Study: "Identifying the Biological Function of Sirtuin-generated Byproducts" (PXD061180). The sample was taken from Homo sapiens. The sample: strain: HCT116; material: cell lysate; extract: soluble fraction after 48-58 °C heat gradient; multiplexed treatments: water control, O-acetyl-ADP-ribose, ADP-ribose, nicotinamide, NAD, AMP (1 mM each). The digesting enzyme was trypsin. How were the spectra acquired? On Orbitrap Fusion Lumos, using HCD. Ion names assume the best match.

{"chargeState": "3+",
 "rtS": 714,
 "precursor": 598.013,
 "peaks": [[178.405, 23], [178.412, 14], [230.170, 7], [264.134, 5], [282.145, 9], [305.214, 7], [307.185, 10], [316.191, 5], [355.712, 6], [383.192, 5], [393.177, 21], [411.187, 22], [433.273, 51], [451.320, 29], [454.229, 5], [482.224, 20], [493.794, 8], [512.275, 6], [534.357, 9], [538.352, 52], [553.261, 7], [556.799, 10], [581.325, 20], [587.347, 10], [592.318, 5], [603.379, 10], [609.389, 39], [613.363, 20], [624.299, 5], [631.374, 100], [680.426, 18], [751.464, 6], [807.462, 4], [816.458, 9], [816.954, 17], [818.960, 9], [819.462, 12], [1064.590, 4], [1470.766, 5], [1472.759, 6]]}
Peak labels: 451.32 (y1 +K[TMTpro]), 538.35 (y2 +S), 609.39 (y3 +A), 680.43 (y4 +A), 751.46 (y5 +A), 1064.59 (y8 +PSE), 581.33 (y9^2+ +P), 433.27 (b1 +[TMTpro]-Q), 631.37 (b3 +PT), 613.36 (b3-H2O), 807.46 (b5-H2O), 603.38 (a3), 264.13 (internal PPS-H2O), 282.15 (internal PPS), 383.19 (internal TPPS), 411.19 (internal PPSE), 482.22 (internal PPSEA), 553.26 (internal PPSEAA), 305.21 (whole tag)
Rank 1: [TMTpro]-QPTPPSEAAASK[TMTpro] (0.90)
Molecular formula: C66[13C]14H132N16[15N]4O25 | Share of listed intensity explained: 68% | Backbone bonds with an ion: 8 of 11 | Source protein: Kinectin (KTN1, Q86UP2) | Neutral mass: 1791.017 Da